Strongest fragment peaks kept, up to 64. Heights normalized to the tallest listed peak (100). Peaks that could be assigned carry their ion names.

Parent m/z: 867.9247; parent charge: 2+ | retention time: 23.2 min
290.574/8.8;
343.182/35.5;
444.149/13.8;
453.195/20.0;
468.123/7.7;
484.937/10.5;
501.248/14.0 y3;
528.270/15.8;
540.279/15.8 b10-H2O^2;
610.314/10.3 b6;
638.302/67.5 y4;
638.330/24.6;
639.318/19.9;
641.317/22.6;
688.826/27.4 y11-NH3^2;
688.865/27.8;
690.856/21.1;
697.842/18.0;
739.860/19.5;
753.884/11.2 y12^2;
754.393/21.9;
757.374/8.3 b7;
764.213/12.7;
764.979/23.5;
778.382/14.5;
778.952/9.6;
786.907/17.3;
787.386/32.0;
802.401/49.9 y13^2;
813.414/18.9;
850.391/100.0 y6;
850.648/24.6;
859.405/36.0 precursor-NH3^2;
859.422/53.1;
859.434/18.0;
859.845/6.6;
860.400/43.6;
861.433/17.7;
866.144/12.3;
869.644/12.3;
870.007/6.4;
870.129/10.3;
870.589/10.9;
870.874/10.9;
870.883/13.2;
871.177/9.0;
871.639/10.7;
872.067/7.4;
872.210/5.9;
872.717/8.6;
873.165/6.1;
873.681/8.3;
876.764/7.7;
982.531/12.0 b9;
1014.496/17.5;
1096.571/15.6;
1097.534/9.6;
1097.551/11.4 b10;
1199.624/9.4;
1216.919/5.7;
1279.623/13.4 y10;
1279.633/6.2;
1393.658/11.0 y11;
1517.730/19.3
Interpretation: MPINGPFKPDHYRY, near certain
Matched intensity: 33% | Observed mass: 1733.835 Da

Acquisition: The sample was taken from Mus musculus. Experimental condition: material: liver; extract: endogenous peptide extract. The peptides were measured without protease digestion. What were the spectra measured on? timsTOF HT.